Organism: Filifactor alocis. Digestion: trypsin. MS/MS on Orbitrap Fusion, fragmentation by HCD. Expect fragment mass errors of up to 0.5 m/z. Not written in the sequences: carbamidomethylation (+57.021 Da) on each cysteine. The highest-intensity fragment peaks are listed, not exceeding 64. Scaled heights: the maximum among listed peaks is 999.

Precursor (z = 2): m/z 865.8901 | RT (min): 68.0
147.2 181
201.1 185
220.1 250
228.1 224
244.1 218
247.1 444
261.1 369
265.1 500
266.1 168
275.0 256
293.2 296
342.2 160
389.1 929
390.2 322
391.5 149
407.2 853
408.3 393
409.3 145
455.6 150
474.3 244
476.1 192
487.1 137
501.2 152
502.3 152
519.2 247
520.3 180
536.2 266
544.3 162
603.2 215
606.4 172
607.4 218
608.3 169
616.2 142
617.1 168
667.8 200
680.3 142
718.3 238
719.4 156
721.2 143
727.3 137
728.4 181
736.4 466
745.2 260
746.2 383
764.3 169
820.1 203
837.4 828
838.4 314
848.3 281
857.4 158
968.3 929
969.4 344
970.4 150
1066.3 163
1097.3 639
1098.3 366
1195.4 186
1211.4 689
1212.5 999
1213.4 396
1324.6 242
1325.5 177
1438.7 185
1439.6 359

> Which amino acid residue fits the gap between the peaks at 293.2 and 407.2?
Measured gap 114.0 versus residue mass 114.0: a match to asparagine (N).

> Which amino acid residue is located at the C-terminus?
K = lysine.

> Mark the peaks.
y(1) = 147.2 | y(2)-NH3 = 244.1 | y(2) = 261.1 | a(2) = 265.1 | b(2)-H2O = 275.0 | b(2) = 293.2 | b(3)-H2O = 389.1 | b(3)-H2O iso1 = 390.2 | b(3) = 407.2 | b(4)-H2O = 502.3 | y(4)-NH3 = 519.2 | y(4) = 536.2 | y(10)(2+) or a(5) = 606.4 | y(5) = 607.4 | b(5)-H2O = 616.2 | b(5)-NH3 = 617.1 | y(6)-H2O = 718.3 | y(6) = 736.4 | b(6)-H2O = 745.2 | b(6)-NH3 = 746.2 | y(7) = 837.4 | y(7) iso1 = 838.4 | y(8) = 968.3 | y(8) iso1 = 969.4 | y(9) = 1097.3 | y(9) iso1 = 1098.3 | b(10) = 1195.4 | y(10) = 1211.4 | y(11) = 1324.6 | y(11) iso1 = 1325.5 | y(12) = 1438.7

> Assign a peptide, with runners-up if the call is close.
EYNLNEMTEAQFNK - confident, 99%

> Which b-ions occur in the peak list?
b2, b3 and b10.

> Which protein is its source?
UBA/TS-N domain protein (HMPREF0389_00689, D6GPR6), residues 128 to 141.